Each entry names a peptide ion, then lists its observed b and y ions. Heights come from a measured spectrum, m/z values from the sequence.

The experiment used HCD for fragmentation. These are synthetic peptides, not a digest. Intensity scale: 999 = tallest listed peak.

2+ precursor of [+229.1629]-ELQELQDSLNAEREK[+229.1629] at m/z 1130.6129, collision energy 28
<peaks>
359.21[350] <b1>
376.28[240] <y1>
472.30[200] <b2>
505.32[70] <y2>
588.33[150] <y8++>
600.36[270] <b3>
661.42[240] <y3>
729.40[440] <b4>
766.42[110] <y11++>
830.94[30] <y12++>
842.48[190] <b5>
861.50[70] <y5>
878.46[60] <b13++>
894.97[60] <y13++>
942.98[150] <b14++>
951.51[250] <y14++>
970.54[160] <b6>
975.54[110] <y6>
1085.57[929] <b7>
1088.63[50] <y7>
1172.60[90] <b8>
1175.66[999] <y8>
1285.68[50] <b9>
1290.69[220] <y9>
1399.73[50] <b10>
1418.74[180] <y10>
1531.83[230] <y11>
1599.81[90] <b12>
1660.87[140] <y12>
1788.93[110] <y13>
1902.01[100] <y14>
</peaks>

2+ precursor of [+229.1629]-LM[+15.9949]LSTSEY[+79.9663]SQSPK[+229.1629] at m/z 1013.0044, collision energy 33
<peaks>
343.25[300] <b1>
376.28[160] <y1>
473.33[999] <y2>
490.29[140] <b2>
560.36[300] <y3>
603.37[130] <b3>
688.42[60] <y4>
690.41[90] <b4>
775.45[100] <y5>
791.45[70] <b5>
878.49[40] <b6>
1007.53[70] <b7>
1018.48[70] <y6>
1147.52[30] <y7>
1234.56[110] <y8>
1250.56[30] <b8>
1335.60[70] <y9>
1337.59[20] <b9>
1422.64[100] <y10>
1465.65[50] <b10>
1535.72[90] <y11>
1552.68[50] <b11>
1682.75[20] <y12>
</peaks>

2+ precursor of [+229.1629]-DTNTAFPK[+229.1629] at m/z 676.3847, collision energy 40
<peaks>
345.20[370] <b1>
376.28[280] <y1>
446.24[140] <b2>
473.33[999] <y2>
560.29[270] <b3>
620.40[140] <y3>
661.34[440] <b4>
691.43[70] <y4>
732.37[509] <b5>
792.48[30] <y5>
879.44[190] <b6>
906.52[10] <y6>
1007.57[20] <y7>
</peaks>

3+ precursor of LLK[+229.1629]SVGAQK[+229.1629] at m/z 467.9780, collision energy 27
<peaks>
227.18[60] <b2>
252.67[60] <y2++>
288.19[20] <y3++>
292.72[100] <b3++>
316.70[30] <y4++>
336.24[70] <b4++>
366.23[20] <y5++>
376.28[210] <y1>
385.77[40] <b5++>
414.28[10] <b6++>
449.80[10] <b7++>
504.33[190] <y2>
513.83[10] <b8++>
575.37[110] <y3>
584.43[100] <b3>
588.38[180] <y7++>
632.39[999] <y4>
644.92[10] <y8++>
671.47[70] <b4>
731.46[30] <y5>
770.53[50] <b5>
818.49[20] <y6>
827.56[20] <b6>
</peaks>

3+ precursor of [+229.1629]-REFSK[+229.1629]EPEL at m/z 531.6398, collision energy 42
<peaks>
132.10[377] <y1>
193.64[377] <b1++>
258.16[358] <b2++>
261.14[151] <y2>
331.69[94] <b3++>
358.20[999] <y3>
375.21[132] <b4++>
386.27[245] <b1>
466.27[38] <y6++>
515.31[151] <b2>
539.80[490] <y7++>
553.84[340] <b5++>
618.36[641] <b6++>
666.89[57] <b7++>
731.41[226] <b8++>
749.41[321] <b4>
844.50[57] <y5>
931.53[113] <y6>
1078.60[151] <y7>
</peaks>

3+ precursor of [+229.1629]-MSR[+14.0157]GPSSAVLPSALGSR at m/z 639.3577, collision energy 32
<peaks>
175.12[150] <y1>
309.68[90] <b3++>
338.19[60] <b4++>
344.19[320] <y7++>
361.21[40] <b1>
400.73[70] <y8++>
473.75[70] <b7++>
503.29[60] <y5>
509.27[160] <b8++>
558.81[509] <b9++>
590.33[150] <y6>
615.35[999] <b10++>
618.36[120] <b3>
621.35[60] <y13++>
687.38[999] <y7>
707.39[150] <b12++>
742.91[180] <b13++>
778.43[60] <y16++>
799.45[80] <b14++>
800.46[270] <y8>
827.96[70] <b15++>
871.48[70] <b16++>
899.53[80] <y9>
1116.60[80] <b9>
1229.69[70] <b10>
1241.68[40] <y13>
</peaks>

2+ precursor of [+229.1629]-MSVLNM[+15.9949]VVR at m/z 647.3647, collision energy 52
<peaks>
175.12[949] <y1>
274.19[160] <y2>
361.21[450] <b1>
373.26[140] <y3>
448.24[969] <b2>
547.31[999] <b3>
660.40[539] <b4>
774.44[410] <b5>
</peaks>

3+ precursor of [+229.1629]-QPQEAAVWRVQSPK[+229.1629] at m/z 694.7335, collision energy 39
<peaks>
237.17[30] <y2++>
358.23[879] <b1>
376.28[200] <y1>
455.28[10] <b2>
473.33[350] <y2>
560.36[180] <y3>
565.34[40] <y7++>
583.34[40] <b3>
614.87[20] <y8++>
648.36[70] <b9++>
650.39[40] <y9++>
685.91[190] <y10++>
688.42[110] <y4>
712.38[90] <b4>
750.43[80] <y11++>
761.92[10] <b11++>
783.42[80] <b5>
787.49[110] <y5>
805.44[30] <b12++>
814.46[80] <y12++>
854.46[180] <b6>
862.99[999] <y13++>
953.53[110] <b7>
1129.67[10] <y7>
1139.60[10] <b8>
1228.74[10] <y8>
1299.77[10] <y9>
</peaks>

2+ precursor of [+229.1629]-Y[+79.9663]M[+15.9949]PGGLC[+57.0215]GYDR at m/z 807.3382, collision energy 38
<peaks>
175.12[999] <y1>
290.15[90] <y2>
453.21[50] <y3>
473.20[619] <b1>
497.72[20] <y9++>
510.23[150] <y4>
620.24[110] <b2>
670.26[90] <y5>
774.31[30] <b4>
783.35[70] <y6>
831.33[70] <b5>
840.37[90] <y7>
897.39[60] <y8>
944.42[60] <b6>
994.44[360] <y9>
1439.56[20] <b10>
</peaks>

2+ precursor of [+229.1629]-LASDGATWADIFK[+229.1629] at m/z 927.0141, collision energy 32
<peaks>
343.25[500] <b1>
376.28[500] <y1>
414.29[300] <b2>
501.32[100] <b3>
523.34[500] <y2>
616.35[999] <b4>
636.43[799] <y3>
673.37[100] <b5>
744.41[300] <b6>
751.46[200] <y4>
822.49[200] <y5>
845.46[200] <b7>
1008.57[200] <y6>
1031.54[100] <b8>
1102.57[100] <b9>
1109.62[200] <y7>
1217.60[500] <b10>
1237.68[400] <y9>
1330.68[100] <b11>
1439.74[100] <y11>
1510.77[200] <y12>
</peaks>

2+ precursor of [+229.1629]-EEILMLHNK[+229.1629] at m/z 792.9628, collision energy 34
<peaks>
359.21[390] <b1>
376.28[609] <y1>
488.26[949] <b2>
490.32[859] <y2>
601.34[659] <b3>
605.33[60] <b8++>
613.86[70] <y8++>
627.38[929] <y3>
714.42[909] <b4>
740.46[529] <y4>
845.46[999] <b5>
871.50[480] <y5>
958.55[709] <b6>
984.59[450] <y6>
1095.61[200] <b7>
1097.67[200] <y7>
1209.65[130] <b8>
1226.71[170] <y8>
</peaks>

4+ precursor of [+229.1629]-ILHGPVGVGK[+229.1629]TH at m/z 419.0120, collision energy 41
<peaks>
156.08[529] <y1>
257.12[100] <y2>
297.20[250] <b3++>
307.69[20] <y3++>
325.71[230] <b4++>
336.21[110] <y4++>
343.25[839] <b1>
374.24[50] <b5++>
385.74[40] <y5++>
414.25[130] <y6++>
423.77[20] <b6++>
452.28[40] <b7++>
456.34[999] <b2>
463.78[50] <y7++>
593.40[80] <b3>
614.38[20] <y3>
650.42[110] <b4>
671.40[120] <y4>
770.47[20] <y5>
827.49[60] <y6>
926.56[20] <y7>
</peaks>

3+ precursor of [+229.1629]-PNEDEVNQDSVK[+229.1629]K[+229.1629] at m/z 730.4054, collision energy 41
<peaks>
367.27[90] <y2++>
376.28[939] <y1>
416.80[50] <y3++>
441.27[230] <b2>
460.32[939] <y4++>
570.31[280] <b3>
581.86[60] <y6++>
638.88[150] <y7++>
685.34[999] <b4>
688.42[120] <y8++>
733.53[310] <y2>
752.94[100] <y9++>
814.38[919] <b5>
832.60[80] <y3>
907.47[100] <b12++>
913.45[400] <b6>
919.63[280] <y4>
1027.49[230] <b7>
1034.66[190] <y5>
1155.55[80] <b8>
1162.72[90] <y6>
1270.57[360] <b9>
1276.76[150] <y7>
1357.61[80] <b10>
</peaks>

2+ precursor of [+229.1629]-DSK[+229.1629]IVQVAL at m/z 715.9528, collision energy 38
<peaks>
132.10[10] <y1>
203.14[30] <y2>
345.20[60] <b1>
432.23[10] <b2>
451.79[160] <b4++>
501.32[310] <b5++>
565.35[999] <b6++>
614.89[420] <b7++>
650.41[220] <b8++>
789.49[30] <b3>
902.57[30] <b4>
1001.64[30] <b5>
1086.71[20] <y8>
1129.70[20] <b6>
</peaks>